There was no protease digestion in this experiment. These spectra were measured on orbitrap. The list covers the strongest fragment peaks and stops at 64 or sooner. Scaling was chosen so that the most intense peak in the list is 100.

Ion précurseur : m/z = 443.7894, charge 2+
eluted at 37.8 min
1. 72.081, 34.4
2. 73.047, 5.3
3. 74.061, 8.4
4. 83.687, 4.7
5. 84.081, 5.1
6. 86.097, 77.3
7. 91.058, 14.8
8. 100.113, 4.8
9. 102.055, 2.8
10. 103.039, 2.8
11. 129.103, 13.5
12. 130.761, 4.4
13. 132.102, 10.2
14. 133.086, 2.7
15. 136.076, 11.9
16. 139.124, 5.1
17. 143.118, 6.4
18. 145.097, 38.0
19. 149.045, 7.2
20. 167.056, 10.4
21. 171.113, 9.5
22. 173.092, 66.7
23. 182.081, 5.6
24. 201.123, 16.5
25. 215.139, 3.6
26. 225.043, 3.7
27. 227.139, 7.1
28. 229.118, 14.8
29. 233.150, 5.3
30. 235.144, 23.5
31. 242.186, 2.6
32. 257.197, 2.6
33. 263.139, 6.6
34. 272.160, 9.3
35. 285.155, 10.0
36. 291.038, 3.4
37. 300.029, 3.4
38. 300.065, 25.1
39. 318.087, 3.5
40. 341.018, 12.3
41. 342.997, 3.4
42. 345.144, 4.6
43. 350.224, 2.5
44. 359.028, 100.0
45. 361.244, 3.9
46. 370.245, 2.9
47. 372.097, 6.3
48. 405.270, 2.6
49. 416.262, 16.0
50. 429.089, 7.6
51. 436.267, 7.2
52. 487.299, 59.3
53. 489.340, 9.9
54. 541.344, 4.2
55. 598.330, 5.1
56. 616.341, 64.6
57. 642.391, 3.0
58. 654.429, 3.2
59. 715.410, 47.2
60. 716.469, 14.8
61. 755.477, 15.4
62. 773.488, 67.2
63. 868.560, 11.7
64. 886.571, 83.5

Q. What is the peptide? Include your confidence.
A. IGNIKKTL [confident, 98%]

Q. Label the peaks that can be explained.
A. imm T at 74.061 | imm K-NH3 at 84.081 | imm L/I at 86.097 | y1 at 132.102 | a2 at 143.118 | b2 at 171.113 | y2-H2O at 215.139 | y2 at 233.150 | b3 at 285.155 | y6-NH3 2+ at 350.224 | y3 at 361.244 | y4 at 489.340 | b6 at 654.429 | y6 at 716.469 | b7 at 755.477 | y7 at 773.488 | precursor at 886.571
Likely interfering peptide: TAVEAGRAL [z=2] - b2 at 173.092 | b3 at 272.160 | y4 at 416.262 | y5 at 487.299 | y6 at 616.341 | y7 at 715.410